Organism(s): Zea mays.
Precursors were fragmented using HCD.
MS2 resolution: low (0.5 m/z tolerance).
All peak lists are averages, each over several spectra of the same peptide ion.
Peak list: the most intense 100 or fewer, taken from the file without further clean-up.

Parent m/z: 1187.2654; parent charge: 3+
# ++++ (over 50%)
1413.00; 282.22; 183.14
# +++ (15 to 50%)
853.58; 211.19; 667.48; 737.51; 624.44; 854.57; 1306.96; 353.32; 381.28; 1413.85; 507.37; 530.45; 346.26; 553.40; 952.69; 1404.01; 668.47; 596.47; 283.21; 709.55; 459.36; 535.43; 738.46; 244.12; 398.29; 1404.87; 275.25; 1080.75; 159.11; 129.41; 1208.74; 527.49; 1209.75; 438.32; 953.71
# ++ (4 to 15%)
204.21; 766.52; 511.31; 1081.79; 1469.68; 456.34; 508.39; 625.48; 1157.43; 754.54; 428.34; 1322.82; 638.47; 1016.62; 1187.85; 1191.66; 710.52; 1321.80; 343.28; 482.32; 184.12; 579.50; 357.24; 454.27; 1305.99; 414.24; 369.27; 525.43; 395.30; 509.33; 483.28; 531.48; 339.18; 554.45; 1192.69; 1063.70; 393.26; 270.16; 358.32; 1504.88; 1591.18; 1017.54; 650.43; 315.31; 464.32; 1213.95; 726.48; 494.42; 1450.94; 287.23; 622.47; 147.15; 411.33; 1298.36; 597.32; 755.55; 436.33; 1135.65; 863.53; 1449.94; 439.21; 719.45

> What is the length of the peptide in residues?
34 amino acid residues.

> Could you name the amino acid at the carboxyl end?
K (lysine).

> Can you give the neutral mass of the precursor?
3558.774 Da, obtained as 3 × (m/z − 1.00728).

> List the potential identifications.
PIAVGDALPDGQLGWFDENDQLQQVSVHALAAGK - firm

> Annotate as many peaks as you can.
282.22: b3
183.14: a2
853.58: y9
211.19: b2
667.48: y7
737.51: b8
624.44: b7
854.57: y9 M+1
353.32: a4
381.28: b4
530.45: y6
346.26: y4
553.40: b6
952.69: y10
668.47: y7 M+1
596.47: a7
709.55: a8
459.36: y5
738.46: b8 M+1
275.25: y3
1080.75: y11
159.11: imm. W
1208.74: y12
438.32: b5
953.71: y10 M+1
204.21: y2
766.52: y8
1081.79: y11 M+1
625.48: b7 M+1
1157.43: y21++
1321.80: y13
525.43: a6
531.48: y6 M+1
554.45: b6 M+1
1063.70: y11-NH3
650.43: y7-NH3
1213.95: y22++
1450.94: y14 M+1
147.15: y1
1449.94: y14
719.45: b8-H2O

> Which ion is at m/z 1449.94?
What appears at m/z 1449.94 is y14, namely the last 14 residues (QLQQVSVHALAAGK), charge 1+.